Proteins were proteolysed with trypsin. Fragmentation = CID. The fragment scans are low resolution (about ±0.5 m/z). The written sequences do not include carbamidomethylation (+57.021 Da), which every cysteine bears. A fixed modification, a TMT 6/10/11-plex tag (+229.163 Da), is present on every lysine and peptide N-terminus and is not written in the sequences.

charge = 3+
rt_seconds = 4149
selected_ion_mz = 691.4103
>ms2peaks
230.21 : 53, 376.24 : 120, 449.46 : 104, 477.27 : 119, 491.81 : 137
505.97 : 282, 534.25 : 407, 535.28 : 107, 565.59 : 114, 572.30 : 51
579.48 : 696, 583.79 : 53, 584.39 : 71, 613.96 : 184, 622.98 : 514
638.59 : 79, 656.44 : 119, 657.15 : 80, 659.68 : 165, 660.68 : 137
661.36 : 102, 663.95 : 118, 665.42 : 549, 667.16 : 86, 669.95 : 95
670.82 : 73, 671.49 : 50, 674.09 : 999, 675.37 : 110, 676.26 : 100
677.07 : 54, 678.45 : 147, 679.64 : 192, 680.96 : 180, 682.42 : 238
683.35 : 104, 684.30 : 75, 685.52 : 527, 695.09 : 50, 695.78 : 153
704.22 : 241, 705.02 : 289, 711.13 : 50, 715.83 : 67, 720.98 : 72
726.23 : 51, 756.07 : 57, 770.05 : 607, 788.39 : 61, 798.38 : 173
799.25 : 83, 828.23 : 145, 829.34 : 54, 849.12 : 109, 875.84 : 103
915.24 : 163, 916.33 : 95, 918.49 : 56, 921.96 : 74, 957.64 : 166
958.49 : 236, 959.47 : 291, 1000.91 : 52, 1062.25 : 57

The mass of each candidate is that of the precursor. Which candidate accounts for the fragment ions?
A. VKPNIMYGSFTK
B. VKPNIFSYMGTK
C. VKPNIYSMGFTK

The peptide is VKPNIFSYMGTK (B). How many b and y ions match? 9 for A, 15 for B and 8 for C.

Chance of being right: 0.99
Identified fragments: 376.24 [y1]; 477.27 [y2]; 505.97 [b5++]; 534.25 [y3]; 535.28 [y3 M+1]; 579.48 [b6++]; 613.96 [b7-H2O++]; 622.98 [b7++]; 665.42 [y4]; 685.52 [precursor-H2O+++]; 704.22 [b8++]; 770.05 [b9++]; 798.38 [b10++]; 828.23 [y5]; 829.34 [y5 M+1]; 849.12 [b11++]; 915.24 [y6]; 916.33 [y6 M+1]; 1062.25 [y7]